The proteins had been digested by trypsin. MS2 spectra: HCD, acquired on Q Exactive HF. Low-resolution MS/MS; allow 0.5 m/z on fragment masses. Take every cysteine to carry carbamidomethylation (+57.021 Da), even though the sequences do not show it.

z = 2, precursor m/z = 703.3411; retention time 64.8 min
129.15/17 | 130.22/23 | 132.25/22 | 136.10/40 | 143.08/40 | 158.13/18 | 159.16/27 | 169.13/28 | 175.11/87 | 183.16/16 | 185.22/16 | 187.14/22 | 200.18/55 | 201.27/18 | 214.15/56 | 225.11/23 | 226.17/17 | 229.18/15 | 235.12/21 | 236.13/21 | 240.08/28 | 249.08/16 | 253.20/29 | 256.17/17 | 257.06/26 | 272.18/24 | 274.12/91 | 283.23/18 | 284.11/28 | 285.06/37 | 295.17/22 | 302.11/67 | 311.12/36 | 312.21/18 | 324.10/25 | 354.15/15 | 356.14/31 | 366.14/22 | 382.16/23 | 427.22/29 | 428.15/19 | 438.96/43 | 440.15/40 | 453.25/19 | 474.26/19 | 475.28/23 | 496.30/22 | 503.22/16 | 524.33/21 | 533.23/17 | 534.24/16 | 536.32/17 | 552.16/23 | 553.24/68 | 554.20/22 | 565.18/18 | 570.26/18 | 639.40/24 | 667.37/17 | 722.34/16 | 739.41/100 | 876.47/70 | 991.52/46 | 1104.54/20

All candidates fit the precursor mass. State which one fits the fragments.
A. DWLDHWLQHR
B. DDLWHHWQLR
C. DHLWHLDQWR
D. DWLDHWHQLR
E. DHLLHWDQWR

A
Per candidate, the matched b and y ions number 13 for A, 5 for B, 5 for C, 11 for D and 3 for E.

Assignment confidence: 0.99
Annotated peaks: 158.13 [y1-NH3], 159.16 [Imm-W], 175.11 [y1], 274.12 [a2], 284.11 [b2-H2O], 295.17 [y2-NH3], 302.11 [b2], 312.21 [y2], 438.96 [y6(2+)], 496.30 [y7(2+)], 536.32 [y4-NH3], 553.24 [y4], 554.20 [y4 13C], 667.37 [b5], 722.34 [y5-NH3], 739.41 [y5], 876.47 [y6], 991.52 [y7], 1104.54 [y8]